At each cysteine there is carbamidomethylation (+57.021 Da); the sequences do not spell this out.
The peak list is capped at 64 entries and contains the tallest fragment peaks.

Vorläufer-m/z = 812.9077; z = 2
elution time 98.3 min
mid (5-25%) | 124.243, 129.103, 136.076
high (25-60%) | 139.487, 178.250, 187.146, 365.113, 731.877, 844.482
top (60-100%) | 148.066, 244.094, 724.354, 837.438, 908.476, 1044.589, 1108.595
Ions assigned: y6 (724.35) | y7 +L (837.44) | y8 +A (908.48) | y10 +SL (1108.60) | b2 +QD (244.09) | y1-H2O (129.10) | y8-CH4SO (844.48) | y10-CH4SO (1044.59)
ID: QDSSVSLALSM(+15.99)ETIK, probability 90%
Mods: oxidation on M11
Elemental formula: C67H117N17O27S
Share of listed intensity explained: 62%
Bond coverage: 5 of 14
Order taken from the database: Q1-D2, S3-V5, S6-L7, S10-K15

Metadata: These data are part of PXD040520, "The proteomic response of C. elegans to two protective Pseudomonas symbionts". The sample was prepared from Caenorhabditis elegans. Conditions of this sample: material: whole body; genotype: wild type; treatment: Escherichia coli OP50 (control); time: 12 h post L4 (young adult); medium: peptone-free medium plates. Enzymatic digestion was performed using trypsin. Instrument: Orbitrap Fusion Lumos, HCD.